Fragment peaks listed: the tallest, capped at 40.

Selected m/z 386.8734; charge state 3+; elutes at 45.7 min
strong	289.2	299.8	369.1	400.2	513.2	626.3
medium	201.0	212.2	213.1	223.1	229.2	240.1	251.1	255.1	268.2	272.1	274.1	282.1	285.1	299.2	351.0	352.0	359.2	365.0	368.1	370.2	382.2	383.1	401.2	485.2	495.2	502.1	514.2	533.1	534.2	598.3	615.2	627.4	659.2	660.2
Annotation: 289.2: y2 +NR, 299.8: y7³⁺, 400.2: b3 +DFH, 201.0: b3²⁺, 513.2: b4 +L, 626.3: b5 +L, 272.1: y2-NH3, 368.1: y3-H2O, 369.1: y3-NH3, 382.2: b3-H2O, 495.2: b4-H2O, 401.2: b3 isotope, 514.2: b4 isotope, 627.4: b5 isotope
Peptide matches:
- DFHLLFPNR - fairly high
Modified residues: none; Calculated mass: 1157.5982 Da; Mass error: +0.2 ppm; Intensity explained: 67%; Backbone bonds with an ion: 5 of 8; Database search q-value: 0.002; Source protein: Glycogen phosphorylase (glgP, P39123); Residues: 436-444; Taxon: Bacillus subtilis; Measured neutral mass: 1157.598 Da

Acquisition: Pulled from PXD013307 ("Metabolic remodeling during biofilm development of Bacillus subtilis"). Species of origin: Bacillus subtilis subsp. subtilis NCIB 3610 = ATCC 6051 = DSM 10. Sample conditions: strain: NCIB 3610; material: pellicle biofilm cells; time: 32 h. The digesting enzyme was trypsin. Peptides were fragmented with HCD. Fragment tolerance: 0.5 m/z.